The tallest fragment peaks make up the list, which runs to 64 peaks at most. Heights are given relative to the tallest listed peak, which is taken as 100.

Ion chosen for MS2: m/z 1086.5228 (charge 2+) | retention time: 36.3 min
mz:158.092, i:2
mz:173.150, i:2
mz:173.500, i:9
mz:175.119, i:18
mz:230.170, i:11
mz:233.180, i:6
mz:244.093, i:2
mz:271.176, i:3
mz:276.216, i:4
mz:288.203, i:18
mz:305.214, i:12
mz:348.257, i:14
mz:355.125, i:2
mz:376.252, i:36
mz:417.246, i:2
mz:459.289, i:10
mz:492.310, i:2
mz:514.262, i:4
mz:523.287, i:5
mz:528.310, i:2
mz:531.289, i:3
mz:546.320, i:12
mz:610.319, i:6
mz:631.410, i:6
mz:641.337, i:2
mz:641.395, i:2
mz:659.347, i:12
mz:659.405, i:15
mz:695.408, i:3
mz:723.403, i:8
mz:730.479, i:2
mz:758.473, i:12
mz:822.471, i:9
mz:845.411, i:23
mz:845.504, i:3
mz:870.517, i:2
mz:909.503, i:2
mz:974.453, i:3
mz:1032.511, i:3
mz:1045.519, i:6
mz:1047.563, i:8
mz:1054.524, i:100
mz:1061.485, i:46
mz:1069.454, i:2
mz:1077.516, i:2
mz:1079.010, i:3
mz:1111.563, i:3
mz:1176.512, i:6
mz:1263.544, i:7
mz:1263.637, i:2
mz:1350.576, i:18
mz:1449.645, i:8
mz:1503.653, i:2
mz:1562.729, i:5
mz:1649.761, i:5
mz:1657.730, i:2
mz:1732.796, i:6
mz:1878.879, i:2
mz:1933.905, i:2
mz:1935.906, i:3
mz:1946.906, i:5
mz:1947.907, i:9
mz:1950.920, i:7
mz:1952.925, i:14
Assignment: (tmtpro)-AM(ox)SLVSSDSEGEQNELR (confidence 99%)
Chemical formula: C81[13C]7H147N23[15N]2O36S | Theoretical neutral mass: 2171.0337 Da | Error: -1.2 ppm | Explained intensity: 80% | Backbone bonds with an ion: 15 of 16 | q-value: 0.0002 | Precursor neutral mass: 2171.031 Da
Interpreted peaks: {"y1-NH3": 158.092, "y1": 175.119, "int NE": 244.093, "y2-NH3": 271.176, "y2": 288.203, "cleaved tag": 305.214, "a1": 348.257, "b1": 376.252, "y3": 417.246, "b2-CH4SO": 459.289, "y4-NH3": 514.262, "b2": 523.287, "y4": 531.289, "b3-CH4SO": 546.320, "b3": 610.319, "y5-H2O": 641.337, "y5": 659.347, "b4-CH4SO": 659.405, "a4": 695.408, "b4": 723.403, "b5-CH4SO": 758.473, "b5": 822.471, "y7": 845.411, "b6-CH4SO": 845.504, "b6": 909.503, "y8": 974.453, "b8-CH4SO": 1047.563, "parent-CH4SO 2+": 1054.524, "y9": 1061.485, "parent-H2O 2+": 1077.516, "b8": 1111.563, "y10": 1176.512, "y11": 1263.544, "b10-CH4SO": 1263.637, "y12": 1350.576, "y13": 1449.645, "y14": 1562.729, "y15": 1649.761, "y16-CH4SO": 1732.796}

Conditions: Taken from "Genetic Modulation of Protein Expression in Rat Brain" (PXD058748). The specimen is from Rattus norvegicus. Sample conditions: material: whole brain. Enzyme used for proteolysis: trypsin. Recorded with HCD fragmentation (instrument: Orbitrap Fusion).